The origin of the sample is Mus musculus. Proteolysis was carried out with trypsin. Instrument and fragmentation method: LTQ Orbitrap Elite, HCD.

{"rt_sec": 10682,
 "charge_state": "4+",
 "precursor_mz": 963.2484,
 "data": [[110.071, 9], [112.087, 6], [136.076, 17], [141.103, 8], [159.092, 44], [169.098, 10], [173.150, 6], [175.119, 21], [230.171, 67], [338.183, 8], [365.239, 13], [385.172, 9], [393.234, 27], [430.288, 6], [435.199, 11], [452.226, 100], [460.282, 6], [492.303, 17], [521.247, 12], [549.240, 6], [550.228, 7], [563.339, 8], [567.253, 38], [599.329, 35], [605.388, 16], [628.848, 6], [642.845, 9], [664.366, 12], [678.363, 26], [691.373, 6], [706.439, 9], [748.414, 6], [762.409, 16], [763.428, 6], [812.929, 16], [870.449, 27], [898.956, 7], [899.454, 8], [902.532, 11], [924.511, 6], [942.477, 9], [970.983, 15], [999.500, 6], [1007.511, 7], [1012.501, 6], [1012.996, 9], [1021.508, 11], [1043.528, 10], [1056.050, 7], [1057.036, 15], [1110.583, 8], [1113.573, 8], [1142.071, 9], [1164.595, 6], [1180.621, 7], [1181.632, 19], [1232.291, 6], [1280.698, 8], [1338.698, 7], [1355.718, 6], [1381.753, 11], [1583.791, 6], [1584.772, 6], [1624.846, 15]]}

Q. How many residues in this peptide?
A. Number of residues: 31.

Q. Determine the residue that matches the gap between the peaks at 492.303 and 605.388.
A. Between the peaks lies a gap of 113.085, matching leucine or isoleucine (L/I), for which the residue mass is 113.084.

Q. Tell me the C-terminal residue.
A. Arginine (R)

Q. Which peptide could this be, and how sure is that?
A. (tmt)-YVLTGRYDSAPATDGSGTALGWTVAWK(tmt)N(deam)NYR (confidence 99%)

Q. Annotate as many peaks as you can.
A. 452.226 [y3], 230.171 [tag ion], 159.092 [W immonium], 567.253 [y4], 599.329 [b8^2], 870.449 [b14^2], 393.234 [b1], 678.363 [b10^2], 175.119 [y1], 1181.632 [y7], 136.076 [Y immonium], 492.303 [b2], 762.409 [b12^2], 812.929 [b13^2], 605.388 [b3], 1057.036 [b19^2], 1624.846 [b13], 970.983 [b17^2], 365.239 [a1], 1381.753 [y9], 902.532 [b6-17], 1021.508 [b18^2], 435.199 [y3-17], 169.098 [int. AP], 706.439 [b4], 1012.996 [b18-17^2], 385.172 [int. PATD], 642.845 [b9^2], 942.477 [b16^2], 1142.071 [b21^2], 899.454 [b15^2 M+1], 1113.573 [b20^2], 1280.698 [y8], 338.183 [y2], 1110.583 [y6], 141.103 [int. AP-28], 1180.621 [b8-17], 1338.698 [b10-17], 550.228 [y4-17], 898.956 [b15^2], 1056.050 [y17^2], 1164.595 [y7-17], 924.511 [y5], 691.373 [y9^2], 460.282 [b6^2], 549.240 [y4-18], 1012.501 [b18-18^2], 1355.718 [b10], 112.087 [R-17 immonium]

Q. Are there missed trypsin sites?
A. Missed cleavage count: 2; located after R6 and K27.

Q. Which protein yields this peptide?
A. Streptavidin (P22629, Streptomyces avidinii), residues 78 to 108.

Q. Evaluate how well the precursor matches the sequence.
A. The error is +3.0 ppm relative to the theoretical m/z of 963.2455.

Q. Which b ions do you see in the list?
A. b1, b2, b3, b4, b6, b8, b9, b10, b12, b13, b14, b15, b16, b17, b18, b19, b20 and b21.